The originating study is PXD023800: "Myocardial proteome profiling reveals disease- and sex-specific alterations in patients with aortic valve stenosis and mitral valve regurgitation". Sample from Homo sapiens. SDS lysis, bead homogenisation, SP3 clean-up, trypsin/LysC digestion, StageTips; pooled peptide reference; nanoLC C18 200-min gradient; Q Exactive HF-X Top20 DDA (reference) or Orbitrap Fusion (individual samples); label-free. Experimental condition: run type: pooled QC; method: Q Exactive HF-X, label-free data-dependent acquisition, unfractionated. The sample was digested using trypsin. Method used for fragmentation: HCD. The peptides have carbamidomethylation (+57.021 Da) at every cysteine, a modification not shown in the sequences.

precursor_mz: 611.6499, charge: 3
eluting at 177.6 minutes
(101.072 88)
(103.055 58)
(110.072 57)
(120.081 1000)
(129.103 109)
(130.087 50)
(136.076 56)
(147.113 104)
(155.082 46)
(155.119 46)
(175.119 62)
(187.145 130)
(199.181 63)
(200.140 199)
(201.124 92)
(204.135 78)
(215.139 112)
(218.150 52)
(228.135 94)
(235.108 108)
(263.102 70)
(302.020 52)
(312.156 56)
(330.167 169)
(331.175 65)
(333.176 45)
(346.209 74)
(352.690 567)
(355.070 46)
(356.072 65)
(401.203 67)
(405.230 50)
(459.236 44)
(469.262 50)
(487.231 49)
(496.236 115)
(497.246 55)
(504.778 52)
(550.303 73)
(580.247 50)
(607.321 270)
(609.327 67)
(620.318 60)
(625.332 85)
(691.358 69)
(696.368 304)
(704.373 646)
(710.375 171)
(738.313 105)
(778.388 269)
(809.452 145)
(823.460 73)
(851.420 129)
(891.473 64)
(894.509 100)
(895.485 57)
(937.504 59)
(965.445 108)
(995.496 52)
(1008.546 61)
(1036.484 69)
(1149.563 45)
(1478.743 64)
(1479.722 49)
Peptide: NIANPTAM(ox)LLSASNMLR
Match probability: 90%
PTMs: oxidation on M8
Monoisotopic mass: 1831.9284 Da
Bonds covered: 6 of 16
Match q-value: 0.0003
Protein: Isocitrate dehydrogenase [NAD] subunit beta, mitochondrial (IDH3B, O43837)
Organism: Homo sapiens
Order not shown by the fragments: N1-I2, A3-L9, S13-L16
Interpreted peaks:
175.12,y1
200.14,a2
228.14,b2
620.32,y5
691.36,y6
778.39,y7
891.47,y8